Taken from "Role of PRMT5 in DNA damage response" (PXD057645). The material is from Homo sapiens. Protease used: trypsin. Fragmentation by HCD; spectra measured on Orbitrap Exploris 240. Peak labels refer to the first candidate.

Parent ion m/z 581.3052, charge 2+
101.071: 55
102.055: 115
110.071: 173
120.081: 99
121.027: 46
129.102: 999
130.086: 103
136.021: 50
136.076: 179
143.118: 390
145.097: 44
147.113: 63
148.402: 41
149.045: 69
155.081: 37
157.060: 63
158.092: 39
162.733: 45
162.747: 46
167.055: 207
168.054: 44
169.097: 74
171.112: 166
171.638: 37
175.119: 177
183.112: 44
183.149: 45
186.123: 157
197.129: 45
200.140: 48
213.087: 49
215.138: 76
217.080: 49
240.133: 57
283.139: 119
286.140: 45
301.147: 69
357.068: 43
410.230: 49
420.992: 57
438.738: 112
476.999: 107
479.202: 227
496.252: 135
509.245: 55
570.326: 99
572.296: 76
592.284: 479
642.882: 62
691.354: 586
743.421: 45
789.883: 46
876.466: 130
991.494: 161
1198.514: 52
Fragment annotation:
| m/z | ion |
|---|---|
| 175.119 | y1 |
| 479.202 | y4 |
| 592.284 | y5 |
| 691.354 | y6 |
| 410.230 | y7++ |
| 876.466 | y8 |
| 438.738 | y8++ |
| 991.494 | y9 |
| 496.252 | y9++ |
| 171.112 | b2 |
| 286.140 | b3 |
| 570.326 | b6 |
| 158.092 | y1-NH3 |
| 143.118 | a2 |
| 572.296 | prec-H2O++ |
| 186.123 | int GK |
Plausible peptides:
1. GLDGKVIC[+57.0215]GSR (99%)
Elemental formula: C47H84N16O16S
Precursor error: -1.2 ppm
Matched intensity: 45%
Cleavages seen: 7 of 10
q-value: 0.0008
Precursor neutral mass: 1160.596 Da
Residues whose order the peaks leave open: G1-L2, C8-S10